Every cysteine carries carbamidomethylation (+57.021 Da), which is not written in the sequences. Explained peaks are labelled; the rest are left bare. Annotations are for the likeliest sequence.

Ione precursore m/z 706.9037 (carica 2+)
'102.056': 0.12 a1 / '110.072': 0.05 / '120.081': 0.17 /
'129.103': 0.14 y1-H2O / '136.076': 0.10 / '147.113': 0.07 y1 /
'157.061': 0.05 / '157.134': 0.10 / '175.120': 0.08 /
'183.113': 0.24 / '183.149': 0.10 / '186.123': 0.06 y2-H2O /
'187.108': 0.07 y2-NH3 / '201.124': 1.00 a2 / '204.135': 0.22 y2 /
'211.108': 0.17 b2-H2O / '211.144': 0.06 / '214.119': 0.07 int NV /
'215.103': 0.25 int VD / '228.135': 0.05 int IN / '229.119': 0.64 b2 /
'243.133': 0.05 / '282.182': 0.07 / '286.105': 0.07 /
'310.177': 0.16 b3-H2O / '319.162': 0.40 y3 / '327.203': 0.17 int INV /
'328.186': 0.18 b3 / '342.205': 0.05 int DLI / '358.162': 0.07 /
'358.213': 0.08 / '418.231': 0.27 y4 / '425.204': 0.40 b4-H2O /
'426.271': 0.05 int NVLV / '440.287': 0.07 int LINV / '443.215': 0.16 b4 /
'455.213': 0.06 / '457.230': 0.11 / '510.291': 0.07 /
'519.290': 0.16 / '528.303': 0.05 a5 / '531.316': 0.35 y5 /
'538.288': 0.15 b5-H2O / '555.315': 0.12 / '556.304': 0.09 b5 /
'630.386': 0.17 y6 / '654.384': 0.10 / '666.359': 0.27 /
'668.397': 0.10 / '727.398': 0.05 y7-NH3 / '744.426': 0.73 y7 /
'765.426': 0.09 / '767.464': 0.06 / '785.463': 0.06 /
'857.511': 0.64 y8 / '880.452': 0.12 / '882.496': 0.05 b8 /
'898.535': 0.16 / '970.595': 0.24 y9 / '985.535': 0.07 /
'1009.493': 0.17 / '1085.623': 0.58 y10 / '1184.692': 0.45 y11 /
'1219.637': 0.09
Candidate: EVVDLINVLVDGK
ID confidence: 99%
Modifications: none
Elemental formula: C63H109N15O21
Precursor mass error: +0.4 ppm
Explained intensity: 73%
Cleavages seen: 11 of 12
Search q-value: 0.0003
Order not shown by the fragments: E1-V2

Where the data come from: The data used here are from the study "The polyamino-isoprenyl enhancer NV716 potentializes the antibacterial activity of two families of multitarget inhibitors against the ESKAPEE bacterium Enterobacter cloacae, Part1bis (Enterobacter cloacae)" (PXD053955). Sample from Enterobacter cloacae. The sample: strain: ATCC 23355; material: cell lysate; extract: streptavidin enrichment of click-labelled proteins. Peptides were produced with trypsin as the protease. The instrument in this experiment was Q Exactive Plus. Fragment m/z values are singly charged equivalents where a charge could be assigned, and as recorded otherwise.